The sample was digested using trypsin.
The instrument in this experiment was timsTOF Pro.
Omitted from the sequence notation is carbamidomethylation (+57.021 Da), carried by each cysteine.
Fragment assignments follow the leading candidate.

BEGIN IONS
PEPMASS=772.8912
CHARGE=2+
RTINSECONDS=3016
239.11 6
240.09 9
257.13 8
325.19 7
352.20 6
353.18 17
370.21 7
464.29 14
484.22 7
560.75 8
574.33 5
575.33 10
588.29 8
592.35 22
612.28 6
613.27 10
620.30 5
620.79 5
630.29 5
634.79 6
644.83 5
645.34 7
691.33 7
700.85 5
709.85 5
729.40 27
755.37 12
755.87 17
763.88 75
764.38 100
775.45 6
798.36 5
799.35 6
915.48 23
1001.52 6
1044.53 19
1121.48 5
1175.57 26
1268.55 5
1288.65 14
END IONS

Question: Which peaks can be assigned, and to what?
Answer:
464.29,y4
592.35,y5
729.40,y6
915.48,y7
1044.53,y8
1175.57,y9
588.29,y9(2+)
1288.65,y10
644.83,y10(2+)
257.13,b2
370.21,b3
630.29,b5
575.33,y5-17
239.11,b2-18
240.09,b2-17
352.20,b3-18
353.18,b3-17
484.22,b4-17
612.28,b5-18
613.27,b5-17
798.36,b6-18
799.35,b6-17
1121.48,b9-17
560.75,b9-18(2+)
1268.55,b10-17
691.33,b11-17(2+)
763.88,precursor-18(2+)
764.38,precursor-17(2+)

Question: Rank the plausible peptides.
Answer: QQIMEWHQGFLK
Match probability: 99%

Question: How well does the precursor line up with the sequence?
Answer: Referenced to the computed m/z of 772.8876, the error is +4.7 ppm.

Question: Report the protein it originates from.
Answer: EF-hand domain-containing protein (XAT740_LOCUS23844, A0A814Y0C9, Adineta ricciae), residues 32 to 43 (not unique: other genes encoding it, 3).